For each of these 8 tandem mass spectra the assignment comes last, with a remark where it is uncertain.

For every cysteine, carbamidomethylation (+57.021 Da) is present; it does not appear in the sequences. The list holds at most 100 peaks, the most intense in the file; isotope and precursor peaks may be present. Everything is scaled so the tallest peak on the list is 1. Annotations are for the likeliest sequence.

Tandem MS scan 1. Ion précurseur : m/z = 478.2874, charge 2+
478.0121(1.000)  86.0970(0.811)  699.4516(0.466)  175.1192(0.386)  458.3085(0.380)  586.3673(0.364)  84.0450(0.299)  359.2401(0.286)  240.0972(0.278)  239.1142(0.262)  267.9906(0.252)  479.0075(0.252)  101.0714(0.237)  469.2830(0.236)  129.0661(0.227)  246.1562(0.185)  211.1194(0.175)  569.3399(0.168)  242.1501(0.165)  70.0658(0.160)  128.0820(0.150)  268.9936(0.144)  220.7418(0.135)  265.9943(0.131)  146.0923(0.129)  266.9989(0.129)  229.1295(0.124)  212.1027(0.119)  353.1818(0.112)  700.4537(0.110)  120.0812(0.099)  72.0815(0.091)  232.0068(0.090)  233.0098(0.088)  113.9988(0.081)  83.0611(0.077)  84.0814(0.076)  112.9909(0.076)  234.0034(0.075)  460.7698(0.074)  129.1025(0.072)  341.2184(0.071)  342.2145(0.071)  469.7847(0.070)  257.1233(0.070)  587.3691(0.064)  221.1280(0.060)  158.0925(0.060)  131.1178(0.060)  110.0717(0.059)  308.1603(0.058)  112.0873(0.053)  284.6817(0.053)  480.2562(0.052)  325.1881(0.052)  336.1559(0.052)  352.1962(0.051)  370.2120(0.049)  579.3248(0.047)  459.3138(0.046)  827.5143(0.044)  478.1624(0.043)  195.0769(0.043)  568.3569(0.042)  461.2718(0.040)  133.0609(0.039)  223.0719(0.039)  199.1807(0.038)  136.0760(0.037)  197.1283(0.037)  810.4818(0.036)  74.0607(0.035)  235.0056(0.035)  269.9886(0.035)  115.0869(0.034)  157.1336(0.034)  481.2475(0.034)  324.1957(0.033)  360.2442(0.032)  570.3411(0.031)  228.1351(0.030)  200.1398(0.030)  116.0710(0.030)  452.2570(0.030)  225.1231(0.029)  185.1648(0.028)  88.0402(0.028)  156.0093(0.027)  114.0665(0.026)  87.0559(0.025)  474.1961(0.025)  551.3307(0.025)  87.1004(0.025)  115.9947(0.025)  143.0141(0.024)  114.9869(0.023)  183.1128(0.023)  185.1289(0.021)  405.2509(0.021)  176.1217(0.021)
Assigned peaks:
* 72.0815 = immonium V
* 84.0450 = immonium Q-NH3
* 86.0970 = immonium L/I
* 87.1004 = immonium L/I iso1
* 101.0714 = a_1
* 112.0873 = immonium R-NH3
* 157.1336 = int LA-CO
* 158.0925 = y_1-NH3
* 175.1192 = y_1
* 176.1217 = y_1 iso1
* 185.1289 = int LA
* 200.1398 = int QV-CO
* 228.1351 = int QV
* 229.1295 = a_2
* 239.1142 = b_2-H2O
* 240.0972 = b_2-NH3
* 242.1501 = int QL
* 246.1562 = y_2
* 257.1233 = b_2
* 341.2184 = int LQV
* 342.2145 = a_3
* 352.1962 = b_3-H2O
* 353.1818 = b_3-NH3
* 359.2401 = y_3
* 360.2442 = y_3 iso1
* 370.2120 = b_3
* 458.3085 = y_4
* 459.3138 = y_4 iso1
* 469.2830 = prec-H2O++
* 469.7847 = prec-H2O++ iso1
* 480.2562 = b_4-H2O
* 569.3399 = y_5-NH3
* 570.3411 = y_5-NH3 iso1
* 579.3248 = b_5-H2O
* 586.3673 = y_5
* 587.3691 = y_5 iso1
* 699.4516 = y_6
* 700.4537 = y_6 iso1
* 810.4818 = y_7-NH3
* 827.5143 = y_7
Candidates:
* QQLQVLAR: 0.99
Theoretical neutral mass: 954.5611 Da; Protein: Fatty acid synthase subunit alpha (FAS2, P19097)

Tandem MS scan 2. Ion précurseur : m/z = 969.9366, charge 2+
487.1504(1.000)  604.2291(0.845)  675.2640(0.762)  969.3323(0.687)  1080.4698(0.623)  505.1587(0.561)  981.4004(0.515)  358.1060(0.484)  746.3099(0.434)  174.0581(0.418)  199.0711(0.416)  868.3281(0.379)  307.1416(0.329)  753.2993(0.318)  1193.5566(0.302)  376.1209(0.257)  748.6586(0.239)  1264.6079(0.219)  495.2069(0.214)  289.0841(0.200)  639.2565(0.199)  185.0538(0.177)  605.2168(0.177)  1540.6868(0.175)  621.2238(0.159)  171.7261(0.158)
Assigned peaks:
* 174.0581 = b_1
* 289.0841 = b_2
* 307.1416 = y_2
* 358.1060 = b_3-H2O
* 376.1209 = b_3
* 487.1504 = b_4-H2O
* 495.2069 = y_4
* 505.1587 = b_4
* 604.2291 = b_5
* 639.2565 = y_6
* 675.2640 = b_6
* 746.3099 = b_7
* 753.2993 = y_7
* 868.3281 = y_8
* 981.4004 = y_9
* 1080.4698 = y_10
* 1193.5566 = y_11
* 1264.6079 = y_12
Candidates:
* (ac)-MDSEVAALVIDNGSGMCK: 0.99
Theoretical neutral mass: 1937.8533 Da; Protein: Actin (ACT1, P60010)

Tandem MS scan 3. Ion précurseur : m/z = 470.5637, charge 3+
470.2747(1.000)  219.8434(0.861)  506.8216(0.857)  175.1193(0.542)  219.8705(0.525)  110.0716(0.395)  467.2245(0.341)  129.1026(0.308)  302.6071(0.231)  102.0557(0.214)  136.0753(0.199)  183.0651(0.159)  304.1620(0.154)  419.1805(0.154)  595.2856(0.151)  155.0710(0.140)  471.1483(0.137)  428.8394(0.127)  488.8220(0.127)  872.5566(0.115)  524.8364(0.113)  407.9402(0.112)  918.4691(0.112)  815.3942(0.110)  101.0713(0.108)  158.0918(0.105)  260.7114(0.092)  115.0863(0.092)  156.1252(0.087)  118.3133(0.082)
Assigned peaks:
* 101.0713 = immonium Q
* 102.0557 = immonium E
* 136.0753 = immonium Y
* 158.0918 = y_1-NH3
* 175.1193 = y_1
* 304.1620 = y_2
* 467.2245 = y_3
* 595.2856 = y_4
* 815.3942 = b_7
Candidates:
* TNRISNEQYER: 0.90
Theoretical neutral mass: 1408.6695 Da; Protein: ATP-dependent 6-phosphofructokinase subunit beta (PFK2, P16862)

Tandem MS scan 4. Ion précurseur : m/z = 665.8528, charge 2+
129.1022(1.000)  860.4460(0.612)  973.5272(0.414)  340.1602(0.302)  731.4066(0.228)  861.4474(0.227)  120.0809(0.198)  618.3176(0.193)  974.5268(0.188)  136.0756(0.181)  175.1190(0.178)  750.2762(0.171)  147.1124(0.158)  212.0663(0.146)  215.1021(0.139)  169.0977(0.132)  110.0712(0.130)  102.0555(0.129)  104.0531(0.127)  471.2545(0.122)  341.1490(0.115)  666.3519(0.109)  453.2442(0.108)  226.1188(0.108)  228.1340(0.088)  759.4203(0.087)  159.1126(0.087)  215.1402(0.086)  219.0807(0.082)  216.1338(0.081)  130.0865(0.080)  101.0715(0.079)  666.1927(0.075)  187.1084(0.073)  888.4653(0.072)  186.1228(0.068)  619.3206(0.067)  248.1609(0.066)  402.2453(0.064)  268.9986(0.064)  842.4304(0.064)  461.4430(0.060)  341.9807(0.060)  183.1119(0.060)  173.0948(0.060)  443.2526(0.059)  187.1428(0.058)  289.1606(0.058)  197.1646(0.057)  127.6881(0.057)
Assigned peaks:
* 102.0555 = immonium E
* 129.1022 = y_1-H2O
* 130.0865 = y_1-NH3
* 147.1124 = y_1
* 453.2442 = b_4-H2O
* 471.2545 = b_4
* 731.4066 = y_6
* 842.4304 = y_7-H2O
* 860.4460 = y_7
* 861.4474 = y_7 iso1
Candidates:
* KLNDEKDNNLK: 0.90
Theoretical neutral mass: 1329.6888 Da; Protein: GID complex subunit 1 (VID30, P53076)

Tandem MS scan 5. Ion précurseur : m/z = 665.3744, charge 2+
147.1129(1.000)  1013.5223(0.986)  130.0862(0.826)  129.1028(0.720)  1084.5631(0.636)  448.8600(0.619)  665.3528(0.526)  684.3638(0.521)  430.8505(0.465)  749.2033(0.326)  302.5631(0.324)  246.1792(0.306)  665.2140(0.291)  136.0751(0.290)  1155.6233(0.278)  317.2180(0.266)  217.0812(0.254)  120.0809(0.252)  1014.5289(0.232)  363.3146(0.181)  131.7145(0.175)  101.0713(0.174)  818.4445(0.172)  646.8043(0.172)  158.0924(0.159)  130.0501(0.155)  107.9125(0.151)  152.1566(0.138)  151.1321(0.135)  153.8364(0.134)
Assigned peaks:
* 129.1028 = y_1-H2O
* 130.0862 = y_1-NH3
* 147.1129 = y_1
* 217.0812 = int TD
* 246.1792 = y_2
* 317.2180 = y_3
* 684.3638 = b_6
* 1013.5223 = b_9
* 1014.5289 = b_9 iso1
* 1084.5631 = b_10
Candidates:
* EVRDAILTDAVK: 0.90
Theoretical neutral mass: 1328.7300 Da

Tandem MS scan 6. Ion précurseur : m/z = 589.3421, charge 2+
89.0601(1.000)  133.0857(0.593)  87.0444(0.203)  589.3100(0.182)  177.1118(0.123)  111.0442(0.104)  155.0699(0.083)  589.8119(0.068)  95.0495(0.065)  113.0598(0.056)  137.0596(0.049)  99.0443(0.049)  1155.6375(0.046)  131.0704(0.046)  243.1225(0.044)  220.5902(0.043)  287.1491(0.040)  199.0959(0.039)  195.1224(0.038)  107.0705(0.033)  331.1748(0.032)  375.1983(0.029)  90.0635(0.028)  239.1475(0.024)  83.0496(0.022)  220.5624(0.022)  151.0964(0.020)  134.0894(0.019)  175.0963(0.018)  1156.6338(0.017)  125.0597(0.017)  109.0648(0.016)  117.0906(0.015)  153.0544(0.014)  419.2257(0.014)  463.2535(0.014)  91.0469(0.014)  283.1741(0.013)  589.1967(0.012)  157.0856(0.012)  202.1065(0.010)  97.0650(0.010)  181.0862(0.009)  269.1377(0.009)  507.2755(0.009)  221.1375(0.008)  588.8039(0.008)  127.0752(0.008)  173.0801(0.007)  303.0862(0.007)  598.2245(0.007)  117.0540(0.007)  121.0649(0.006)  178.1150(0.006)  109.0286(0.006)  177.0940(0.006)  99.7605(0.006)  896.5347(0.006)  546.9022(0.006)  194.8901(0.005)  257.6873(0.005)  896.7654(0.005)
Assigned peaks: none made
Candidates: none found

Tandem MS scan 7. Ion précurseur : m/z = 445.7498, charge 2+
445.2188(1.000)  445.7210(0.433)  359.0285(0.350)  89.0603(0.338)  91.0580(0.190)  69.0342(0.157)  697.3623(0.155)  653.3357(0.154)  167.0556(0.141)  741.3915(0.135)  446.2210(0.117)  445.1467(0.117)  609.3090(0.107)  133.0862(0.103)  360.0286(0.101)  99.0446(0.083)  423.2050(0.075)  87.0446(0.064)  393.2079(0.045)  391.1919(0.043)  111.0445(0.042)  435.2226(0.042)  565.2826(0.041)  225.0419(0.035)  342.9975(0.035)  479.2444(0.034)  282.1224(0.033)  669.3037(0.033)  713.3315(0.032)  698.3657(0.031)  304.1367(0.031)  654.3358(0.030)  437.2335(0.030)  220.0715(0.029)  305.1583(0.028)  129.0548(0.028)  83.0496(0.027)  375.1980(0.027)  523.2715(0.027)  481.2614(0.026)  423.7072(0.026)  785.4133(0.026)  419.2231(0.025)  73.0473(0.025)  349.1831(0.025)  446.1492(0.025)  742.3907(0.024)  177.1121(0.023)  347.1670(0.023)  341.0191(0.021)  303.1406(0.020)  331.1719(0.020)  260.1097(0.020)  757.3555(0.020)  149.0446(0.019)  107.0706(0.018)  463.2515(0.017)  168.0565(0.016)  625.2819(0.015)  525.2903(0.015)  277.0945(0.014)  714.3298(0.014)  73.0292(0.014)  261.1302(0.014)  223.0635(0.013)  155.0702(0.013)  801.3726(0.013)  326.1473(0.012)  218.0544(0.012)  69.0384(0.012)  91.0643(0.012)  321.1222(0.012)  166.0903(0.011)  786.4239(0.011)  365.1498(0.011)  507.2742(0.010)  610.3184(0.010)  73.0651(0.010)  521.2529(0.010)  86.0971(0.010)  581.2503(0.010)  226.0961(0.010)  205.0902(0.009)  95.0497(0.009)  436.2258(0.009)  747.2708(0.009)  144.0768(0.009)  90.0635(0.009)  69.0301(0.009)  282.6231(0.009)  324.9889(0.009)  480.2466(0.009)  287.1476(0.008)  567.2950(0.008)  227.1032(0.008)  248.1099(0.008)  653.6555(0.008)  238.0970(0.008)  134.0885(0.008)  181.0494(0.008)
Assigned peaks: none made
Candidates: no confident match

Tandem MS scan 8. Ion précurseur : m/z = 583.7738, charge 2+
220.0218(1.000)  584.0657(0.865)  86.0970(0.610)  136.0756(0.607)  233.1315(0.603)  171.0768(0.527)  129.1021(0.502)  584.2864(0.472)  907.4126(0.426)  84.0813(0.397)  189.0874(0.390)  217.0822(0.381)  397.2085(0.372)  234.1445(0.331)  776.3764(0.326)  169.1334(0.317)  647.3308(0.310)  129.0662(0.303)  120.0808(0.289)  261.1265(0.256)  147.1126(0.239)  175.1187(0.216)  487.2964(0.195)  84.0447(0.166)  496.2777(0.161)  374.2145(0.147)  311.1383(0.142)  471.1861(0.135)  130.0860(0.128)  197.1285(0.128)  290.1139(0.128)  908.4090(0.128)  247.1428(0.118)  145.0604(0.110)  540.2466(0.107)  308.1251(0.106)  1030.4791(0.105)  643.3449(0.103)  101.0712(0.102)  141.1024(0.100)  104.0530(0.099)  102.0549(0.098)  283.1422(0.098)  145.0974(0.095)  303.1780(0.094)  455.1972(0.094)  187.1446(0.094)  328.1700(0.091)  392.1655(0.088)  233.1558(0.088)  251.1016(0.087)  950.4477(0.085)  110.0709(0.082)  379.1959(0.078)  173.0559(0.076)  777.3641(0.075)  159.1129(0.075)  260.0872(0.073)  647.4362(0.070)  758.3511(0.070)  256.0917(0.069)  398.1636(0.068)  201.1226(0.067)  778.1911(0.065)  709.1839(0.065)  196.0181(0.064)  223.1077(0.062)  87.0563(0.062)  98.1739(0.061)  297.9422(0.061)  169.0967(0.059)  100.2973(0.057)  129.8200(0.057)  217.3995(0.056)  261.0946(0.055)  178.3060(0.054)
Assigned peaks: none made
Candidates: no reliable match

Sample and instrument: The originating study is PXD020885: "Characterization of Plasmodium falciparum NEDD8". Species of origin: Saccharomyces cerevisiae. The study asks whether Plasmodium falciparum NEDD8 is a functional NEDD8 that conjugates to cullins. HA-tagged PfNEDD8 or yeast Rub1 was expressed in a Saccharomyces cerevisiae rub1 deletion strain, and anti-HA immunoprecipitates were analysed by mass spectrometry in three independent experiments. Immunoprecipitates from the wild type strain served as the negative control. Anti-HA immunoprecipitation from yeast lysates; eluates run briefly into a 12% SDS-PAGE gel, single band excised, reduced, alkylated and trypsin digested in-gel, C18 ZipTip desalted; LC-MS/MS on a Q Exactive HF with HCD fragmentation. The sample: strain: BY4741; material: anti-HA immunoprecipitate of cell lysate; genotype: rub1 deletion expressing HA-tagged yeast Rub1; treatment: anti-HA immunoprecipitation; medium: YPD; extract: in-gel tryptic digest. The protein sample was treated with trypsin for digestion. The mass spectrometer used was Q Exactive HF, with HCD as the fragmentation method.